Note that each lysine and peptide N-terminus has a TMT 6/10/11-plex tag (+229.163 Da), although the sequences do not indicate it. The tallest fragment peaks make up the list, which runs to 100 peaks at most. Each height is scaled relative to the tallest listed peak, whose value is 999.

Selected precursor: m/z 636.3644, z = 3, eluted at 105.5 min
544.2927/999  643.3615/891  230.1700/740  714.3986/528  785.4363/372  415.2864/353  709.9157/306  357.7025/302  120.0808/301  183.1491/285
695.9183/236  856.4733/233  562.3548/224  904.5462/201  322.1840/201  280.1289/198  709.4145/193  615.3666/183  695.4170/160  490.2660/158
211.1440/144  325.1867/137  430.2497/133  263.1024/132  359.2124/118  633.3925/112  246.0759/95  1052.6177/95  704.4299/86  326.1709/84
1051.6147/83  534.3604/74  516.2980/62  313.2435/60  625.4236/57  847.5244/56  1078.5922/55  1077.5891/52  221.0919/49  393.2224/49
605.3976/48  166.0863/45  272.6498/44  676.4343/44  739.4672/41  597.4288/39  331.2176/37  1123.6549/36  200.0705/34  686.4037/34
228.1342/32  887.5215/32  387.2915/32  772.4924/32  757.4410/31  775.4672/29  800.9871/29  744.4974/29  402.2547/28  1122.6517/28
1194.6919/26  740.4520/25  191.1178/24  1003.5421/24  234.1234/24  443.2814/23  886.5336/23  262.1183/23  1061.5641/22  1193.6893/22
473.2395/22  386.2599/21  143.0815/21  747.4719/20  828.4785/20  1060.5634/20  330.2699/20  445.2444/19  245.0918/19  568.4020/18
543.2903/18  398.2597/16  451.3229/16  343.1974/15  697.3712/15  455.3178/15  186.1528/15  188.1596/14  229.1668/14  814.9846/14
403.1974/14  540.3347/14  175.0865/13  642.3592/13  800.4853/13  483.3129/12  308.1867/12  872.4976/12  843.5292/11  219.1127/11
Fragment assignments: 166.0863: y1 +F, 280.1289: y2 +N, 490.2660: y4 +PI, 847.5244: y5 +K, 904.5462: y6 +G, 1051.6147: y7 +F, 1122.6517: y8 +A, 1193.6893: y9 +A, 359.2124: b1 +E, 430.2497: b2 +A, 544.2927: b3 +N, 643.3615: b4 +V, 714.3986: b5 +A, 785.4363: b6 +A, 856.4733: b7 +A, 1003.5421: b8 +F, 1060.5634: b9 +G, 709.4145: b10++ +K, 262.1183: y2-H2O, 263.1024: y2-NH3, 473.2395: y4-NH3, 887.5215: y6-NH3, 697.3712: b5-NH3, 331.2176: a1, 402.2547: a2, 516.2980: a3, 615.3666: a4, 686.4037: a5, 757.4410: a6, 828.4785: a7, 143.0815: internal AA, 183.1491: internal PI-CO, 191.1178: internal AF-CO, 211.1440: internal PI, 219.1127: internal AF, 228.1342: internal IN, 325.1867: internal PIN, 387.2915: internal GK-CO, 415.2864: internal GK, 455.3178: internal KP, 562.3548: internal FGK, 568.4020: internal KPI, 625.4236: internal GKPI, 633.3925: internal AFGK, 120.0808: Imm-F, 230.1700: tag ion, 709.9157: b10++ 13C, 1052.6177: y7 13C, 1061.5641: b9 13C, 1123.6549: y8 13C, 1194.6919: y9 13C
Leading candidate: EANVAAAFGKPINF [almost certain, 99%]
Modified residues: only the fixed ones | Calculated monoisotopic mass: 1906.0718 Da | Matched intensity: 77% | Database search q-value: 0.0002 | Protein: Dihydrolipoyl dehydrogenase (Dld, Q9VVL7) | Organism: Drosophila melanogaster

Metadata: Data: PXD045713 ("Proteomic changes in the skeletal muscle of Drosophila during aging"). Taxonomy: Drosophila melanogaster. Enzyme: trypsin. Note that the data were acquired on Orbitrap Fusion with HCD fragmentation.